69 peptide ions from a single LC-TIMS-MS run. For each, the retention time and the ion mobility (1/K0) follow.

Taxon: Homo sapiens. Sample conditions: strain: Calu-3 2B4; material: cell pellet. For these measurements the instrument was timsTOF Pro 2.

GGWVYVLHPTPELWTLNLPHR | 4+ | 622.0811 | 48.2 min | 0.931
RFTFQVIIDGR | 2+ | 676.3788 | 38.8 min | 1.010
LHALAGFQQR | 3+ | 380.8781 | 19.9 min | 0.706
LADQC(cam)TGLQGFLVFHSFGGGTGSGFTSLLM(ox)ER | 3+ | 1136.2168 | 52.8 min | 1.141
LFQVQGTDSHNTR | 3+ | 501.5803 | 17.5 min | 0.815
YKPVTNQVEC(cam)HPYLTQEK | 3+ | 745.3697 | 21.5 min | 1.028
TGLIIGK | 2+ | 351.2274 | 21.9 min | 0.725
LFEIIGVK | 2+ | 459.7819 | 41.2 min | 0.811
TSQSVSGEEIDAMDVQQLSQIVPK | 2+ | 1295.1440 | 47.6 min | 1.328
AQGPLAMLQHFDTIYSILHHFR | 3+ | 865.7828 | 52.1 min | 1.092
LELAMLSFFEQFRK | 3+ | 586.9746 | 52.6 min | 0.855
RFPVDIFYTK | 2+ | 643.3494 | 39.7 min | 0.965
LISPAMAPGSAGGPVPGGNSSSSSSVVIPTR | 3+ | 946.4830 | 40.3 min | 1.177
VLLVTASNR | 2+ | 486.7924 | 22.6 min | 0.848
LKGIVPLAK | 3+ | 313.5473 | 23.1 min | 0.712
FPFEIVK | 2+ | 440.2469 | 40.3 min | 0.807
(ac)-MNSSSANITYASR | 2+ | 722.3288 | 30.5 min | 1.037
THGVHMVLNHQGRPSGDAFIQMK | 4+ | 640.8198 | 24.4 min | 0.930
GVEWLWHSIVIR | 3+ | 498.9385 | 46.9 min | 0.808
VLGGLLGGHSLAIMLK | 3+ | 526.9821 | 45.2 min | 0.879
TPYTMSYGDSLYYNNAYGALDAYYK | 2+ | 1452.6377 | 47.1 min | 1.415
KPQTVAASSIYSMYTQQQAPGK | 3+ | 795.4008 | 32.9 min | 0.950
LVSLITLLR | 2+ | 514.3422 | 49.1 min | 0.867
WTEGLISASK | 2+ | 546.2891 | 28.9 min | 0.857
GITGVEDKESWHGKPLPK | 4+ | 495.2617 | 20.9 min | 0.804
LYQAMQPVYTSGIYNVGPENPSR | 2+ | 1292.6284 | 41.4 min | 1.337
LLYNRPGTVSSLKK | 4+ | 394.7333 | 18.6 min | 0.743
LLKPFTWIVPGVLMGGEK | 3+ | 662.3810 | 51.6 min | 0.979
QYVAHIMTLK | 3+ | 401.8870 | 26.0 min | 0.788
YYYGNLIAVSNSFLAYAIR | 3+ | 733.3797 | 55.3 min | 0.981
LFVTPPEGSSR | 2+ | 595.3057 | 27.7 min | 0.915
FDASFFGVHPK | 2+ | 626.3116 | 36.5 min | 0.980
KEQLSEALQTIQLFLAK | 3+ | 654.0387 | 51.7 min | 0.925
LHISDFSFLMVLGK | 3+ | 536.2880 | 51.7 min | 0.855
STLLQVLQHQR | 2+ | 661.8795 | 32.7 min | 0.999
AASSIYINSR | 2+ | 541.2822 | 18.7 min | 0.859
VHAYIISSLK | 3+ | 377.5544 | 26.4 min | 0.751
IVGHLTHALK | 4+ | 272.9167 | 12.8 min | 0.683
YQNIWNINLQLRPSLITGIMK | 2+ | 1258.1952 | 51.8 min | 1.344
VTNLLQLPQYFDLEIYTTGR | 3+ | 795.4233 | 55.4 min | 1.015
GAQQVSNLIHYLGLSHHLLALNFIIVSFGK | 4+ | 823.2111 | 54.4 min | 1.044
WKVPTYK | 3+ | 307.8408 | 21.8 min | 0.685
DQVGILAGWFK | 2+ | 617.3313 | 50.1 min | 0.943
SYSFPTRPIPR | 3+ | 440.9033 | 26.4 min | 0.808
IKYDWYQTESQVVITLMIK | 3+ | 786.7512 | 51.8 min | 1.030
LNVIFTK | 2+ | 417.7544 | 30.2 min | 0.781
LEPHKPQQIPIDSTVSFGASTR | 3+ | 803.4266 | 31.8 min | 0.974
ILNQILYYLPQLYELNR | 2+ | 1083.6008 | 55.3 min | 1.236
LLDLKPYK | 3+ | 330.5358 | 26.0 min | 0.729
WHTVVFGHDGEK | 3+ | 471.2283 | 19.8 min | 0.811
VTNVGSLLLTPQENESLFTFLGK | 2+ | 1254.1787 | 54.8 min | 1.349
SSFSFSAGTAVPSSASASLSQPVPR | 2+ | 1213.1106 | 40.9 min | 1.295
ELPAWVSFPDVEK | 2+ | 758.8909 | 47.3 min | 1.028
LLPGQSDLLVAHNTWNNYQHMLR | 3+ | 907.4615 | 42.6 min | 1.128
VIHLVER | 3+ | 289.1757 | 15.0 min | 0.696
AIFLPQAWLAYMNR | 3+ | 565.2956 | 53.5 min | 0.871
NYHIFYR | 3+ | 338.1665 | 21.2 min | 0.706
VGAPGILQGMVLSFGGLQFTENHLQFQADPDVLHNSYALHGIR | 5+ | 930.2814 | 53.4 min | 1.129
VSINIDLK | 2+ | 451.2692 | 34.2 min | 0.811
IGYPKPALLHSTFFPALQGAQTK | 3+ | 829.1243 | 41.9 min | 1.025
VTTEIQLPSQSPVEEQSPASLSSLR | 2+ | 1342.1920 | 42.8 min | 1.356
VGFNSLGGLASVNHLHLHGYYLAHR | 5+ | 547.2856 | 38.4 min | 0.847
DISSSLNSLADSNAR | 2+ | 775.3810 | 37.2 min | 1.041
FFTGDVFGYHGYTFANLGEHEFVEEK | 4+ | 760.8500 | 46.5 min | 1.038
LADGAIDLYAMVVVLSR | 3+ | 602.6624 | 56.7 min | 0.919
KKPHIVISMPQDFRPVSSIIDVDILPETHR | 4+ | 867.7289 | 44.3 min | 1.084
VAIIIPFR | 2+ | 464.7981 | 43.3 min | 0.834
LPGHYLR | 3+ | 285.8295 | 14.5 min | 0.680
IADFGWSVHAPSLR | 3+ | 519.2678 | 39.9 min | 0.831